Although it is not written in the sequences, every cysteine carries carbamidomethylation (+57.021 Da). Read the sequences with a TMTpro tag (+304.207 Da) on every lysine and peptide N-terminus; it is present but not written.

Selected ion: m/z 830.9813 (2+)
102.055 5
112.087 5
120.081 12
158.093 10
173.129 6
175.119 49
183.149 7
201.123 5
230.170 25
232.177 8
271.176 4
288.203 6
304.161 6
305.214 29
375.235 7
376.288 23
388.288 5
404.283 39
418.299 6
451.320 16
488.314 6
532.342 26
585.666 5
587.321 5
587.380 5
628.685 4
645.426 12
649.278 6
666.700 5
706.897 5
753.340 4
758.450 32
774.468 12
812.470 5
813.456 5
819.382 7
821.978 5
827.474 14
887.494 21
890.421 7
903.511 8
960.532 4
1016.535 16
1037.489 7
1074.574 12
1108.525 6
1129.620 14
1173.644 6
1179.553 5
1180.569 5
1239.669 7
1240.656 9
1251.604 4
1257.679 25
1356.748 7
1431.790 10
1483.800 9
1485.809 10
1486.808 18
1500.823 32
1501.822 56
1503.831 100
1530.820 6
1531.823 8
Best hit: VQIEEGNVLSIR
Match confidence: almost certain
PTMs: only the fixed ones; Theoretical neutral mass: 1659.9480 Da; Precursor mass error: +0.0 ppm; Backbone bonds with an ion: 11 of 11; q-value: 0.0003; Residues the ladder does not order: none
Fragment annotation: immonium E = 102.055, immonium R-NH3 = 112.087, y1-NH3 = 158.093, internal-LS-CO = 173.129, y1 = 175.119, internal-LS = 201.123, y2-NH3 = 271.176, y2 = 288.203, cleaved tag = 305.214, y3 = 375.235, a1 = 376.288, b1 = 404.283, y4 = 488.314, b2 = 532.342, b3 = 645.426, y7 = 758.450, b4 = 774.468, prec-H2O++ = 821.978, y8 = 887.494, b5 = 903.511, b6 = 960.532, y9 = 1016.535, b7 = 1074.574, y10 = 1129.620, b8 = 1173.644, y11-H2O = 1239.669, y11-NH3 = 1240.656, y11 = 1257.679

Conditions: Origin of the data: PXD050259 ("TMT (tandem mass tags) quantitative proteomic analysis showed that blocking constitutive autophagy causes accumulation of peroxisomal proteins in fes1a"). Origin (species): Arabidopsis thaliana. Experimental condition: material: seedlings; medium: MS solid medium. Protein digestion was performed with trypsin. The instrument was Q Exactive HF, and the fragmentation method was HCD.